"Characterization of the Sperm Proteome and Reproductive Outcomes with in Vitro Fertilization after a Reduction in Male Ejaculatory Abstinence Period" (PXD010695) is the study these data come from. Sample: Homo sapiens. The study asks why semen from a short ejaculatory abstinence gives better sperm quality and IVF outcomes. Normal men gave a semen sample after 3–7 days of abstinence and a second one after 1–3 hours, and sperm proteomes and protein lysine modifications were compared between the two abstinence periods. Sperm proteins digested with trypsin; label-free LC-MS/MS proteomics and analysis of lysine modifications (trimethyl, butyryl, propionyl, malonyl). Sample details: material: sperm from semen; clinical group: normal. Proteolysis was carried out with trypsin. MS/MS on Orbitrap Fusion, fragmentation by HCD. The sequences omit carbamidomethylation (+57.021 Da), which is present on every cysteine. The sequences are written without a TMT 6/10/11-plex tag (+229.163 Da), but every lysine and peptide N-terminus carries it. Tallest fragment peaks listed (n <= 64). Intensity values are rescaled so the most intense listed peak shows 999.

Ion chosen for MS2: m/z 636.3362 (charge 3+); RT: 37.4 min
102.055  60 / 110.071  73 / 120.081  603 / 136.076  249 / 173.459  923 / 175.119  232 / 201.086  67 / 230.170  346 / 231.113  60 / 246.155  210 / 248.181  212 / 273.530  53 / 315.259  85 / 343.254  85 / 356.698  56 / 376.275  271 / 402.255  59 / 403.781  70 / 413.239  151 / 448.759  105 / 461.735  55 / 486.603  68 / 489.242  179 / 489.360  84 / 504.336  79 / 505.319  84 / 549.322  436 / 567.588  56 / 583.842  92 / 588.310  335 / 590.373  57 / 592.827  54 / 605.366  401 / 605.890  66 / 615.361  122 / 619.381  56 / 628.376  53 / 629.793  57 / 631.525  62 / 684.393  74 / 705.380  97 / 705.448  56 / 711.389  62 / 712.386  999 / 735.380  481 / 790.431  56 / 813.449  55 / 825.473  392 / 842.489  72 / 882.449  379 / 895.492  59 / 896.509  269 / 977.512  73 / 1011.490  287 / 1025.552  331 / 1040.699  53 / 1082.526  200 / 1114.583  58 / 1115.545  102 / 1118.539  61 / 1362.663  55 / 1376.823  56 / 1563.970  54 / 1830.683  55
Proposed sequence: TAFYLAEFFVNEAR (confident, 99%)
Elemental formula: C88[13C]4H132N19[15N]O24
Calculated mass: 1905.9828 Da
Cleavages seen: 11 of 13
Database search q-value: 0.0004
Protein: Gamma-glutamyl hydrolase (GGH, Q92820)
Measured neutral mass: 1905.987 Da
Order not fixed by the main ion series: T1-A2, N11-E12
Peak identities: 102.055 imm. E, 120.081 imm. F, 136.076 imm. Y, 175.119 y1, 201.086 int(AE), 230.170 intact tag, 246.155 y2, 402.255 b2, 489.242 y4, 549.322 b3, 588.310 y5, 684.393 a4, 712.386 b4, 735.380 y6, 825.473 b5, 882.449 y7, 896.509 b6, 1011.490 y8, 1025.552 b7, 1082.526 y9